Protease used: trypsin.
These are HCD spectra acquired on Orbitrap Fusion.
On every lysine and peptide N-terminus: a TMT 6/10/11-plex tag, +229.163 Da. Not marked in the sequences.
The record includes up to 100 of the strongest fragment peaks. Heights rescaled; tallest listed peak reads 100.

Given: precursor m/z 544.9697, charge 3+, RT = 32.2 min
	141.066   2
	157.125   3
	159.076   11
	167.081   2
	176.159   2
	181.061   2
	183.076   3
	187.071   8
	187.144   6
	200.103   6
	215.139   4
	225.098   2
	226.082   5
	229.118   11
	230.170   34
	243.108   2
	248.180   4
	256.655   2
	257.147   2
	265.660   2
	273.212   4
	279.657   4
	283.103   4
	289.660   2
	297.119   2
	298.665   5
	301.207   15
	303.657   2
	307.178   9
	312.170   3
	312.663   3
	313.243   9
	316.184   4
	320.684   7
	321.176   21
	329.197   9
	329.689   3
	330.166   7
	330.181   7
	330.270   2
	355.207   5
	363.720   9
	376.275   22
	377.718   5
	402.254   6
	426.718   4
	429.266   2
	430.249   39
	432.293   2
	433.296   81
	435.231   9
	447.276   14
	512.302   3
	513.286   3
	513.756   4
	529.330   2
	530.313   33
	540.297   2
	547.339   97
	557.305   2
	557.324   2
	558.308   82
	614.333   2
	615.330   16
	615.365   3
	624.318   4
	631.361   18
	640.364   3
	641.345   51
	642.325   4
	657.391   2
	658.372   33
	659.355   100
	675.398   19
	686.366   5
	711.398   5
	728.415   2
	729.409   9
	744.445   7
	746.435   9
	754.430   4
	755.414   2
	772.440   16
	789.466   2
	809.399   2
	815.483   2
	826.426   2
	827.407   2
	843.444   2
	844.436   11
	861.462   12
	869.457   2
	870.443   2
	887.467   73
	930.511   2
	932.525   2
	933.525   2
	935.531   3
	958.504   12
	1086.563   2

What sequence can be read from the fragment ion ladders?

Precursor (3+) at m/z 544.9697: neutral mass 1631.887 Da.

y ions, from the C-terminus, starting at water plus a proton (19.018):
y1 376.275: +357.257 = K(+229.16)
y2 433.296: +57.021 = G
y3 547.339: +114.043 = N
y4 675.398: +128.059 = Q
y5 746.435: +71.037 = A
y6 861.462: +115.027 = D
Subtract the last y ion from the whole peptide (MH+): 771.43 = an open gap

Take a proton (1.007) as the start and read the b series from the N-terminus:
b1 301.207: +300.200 = A with the terminal +229.16
b2 430.249: +129.042 = E
b3 558.308: +128.059 = Q
b4 659.355: +101.047 = T
b5 772.440: +113.085 = L/I
b6 887.467: +115.027 = D
b7 958.504: +71.037 = A
b8 1086.563: +128.059 = Q
Remaining mass between the last b ion and MH+ - H2O: 528.32 = an open gap

The peptide AEQTLDAQNGK is the match, with a theoretical mass of 1631.888 Da. The steps do not tell L from I, so the letters chosen there are not shown by the ladders.

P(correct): 99%
What each peak is:
659.355 → b4
547.339 → y3
558.308 → b3
433.296 → y2
887.467 → b6
641.345 → b4-H2O
430.249 → b2
230.170 → whole tag
530.313 → a3
658.372 → y4-NH3
376.275 → y1
675.398 → y4
631.361 → a4
772.440 → b5
301.207 → b1
958.504 → b7
861.462 → y6
229.118 → internal-LD
159.076 → internal-DA-CO
844.436 → y6-NH3
729.409 → y5-NH3
746.435 → y5
187.071 → internal-DA
330.166 → internal-TLD
744.445 → a5
187.144 → internal-TL-CO
200.103 → internal-AQ
402.254 → a2
754.430 → b5-H2O
273.212 → a1
215.139 → internal-TL
642.325 → b4-NH3
329.689 → y4-NH3²⁺
265.660 → y3-NH3²⁺
657.391 → y4-H2O
869.457 → b6-H2O
529.330 → y3-H2O
1086.563 → b8
243.108 → internal-QN
755.414 → b5-NH3
930.511 → a7
870.443 → b6-NH3
843.444 → y6-H2O
540.297 → b3-H2O